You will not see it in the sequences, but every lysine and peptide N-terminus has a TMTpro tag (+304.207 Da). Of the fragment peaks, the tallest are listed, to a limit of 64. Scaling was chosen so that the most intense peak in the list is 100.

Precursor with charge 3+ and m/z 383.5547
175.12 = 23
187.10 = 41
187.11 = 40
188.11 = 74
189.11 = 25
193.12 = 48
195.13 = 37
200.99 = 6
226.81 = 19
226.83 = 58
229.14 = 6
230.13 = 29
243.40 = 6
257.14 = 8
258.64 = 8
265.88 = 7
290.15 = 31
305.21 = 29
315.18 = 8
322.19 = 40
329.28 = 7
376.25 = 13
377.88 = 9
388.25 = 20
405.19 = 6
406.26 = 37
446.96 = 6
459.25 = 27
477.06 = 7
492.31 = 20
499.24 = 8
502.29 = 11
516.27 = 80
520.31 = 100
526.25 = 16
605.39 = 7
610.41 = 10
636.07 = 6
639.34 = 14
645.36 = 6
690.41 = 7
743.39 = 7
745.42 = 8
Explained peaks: y1 (175.12), y3^2 (230.13), y4^2 (258.64), intact tag (305.21), y5^2 (315.18), y2 (322.19), precursor-NH3^3 (377.88), b1 (406.26), y3 (459.25), a2 (492.31), y4-NH3 (499.24), b2-H2O (502.29), y4 (516.27), b2 (520.31), a3 (605.39), b4 (690.41), y6 (743.39)
Sequence: TNIGHFR
Probability correct: 99%
Modified residues: only the fixed ones | Chemical formula: C45[13C]7H82N14[15N]2O13 | Bonds covered: 6 of 6 | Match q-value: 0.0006 | Precursor neutral mass: 1147.642 Da | Termini: one end was not made by the enzyme

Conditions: Digestion was done with trypsin. MS instrument: Orbitrap Fusion Lumos.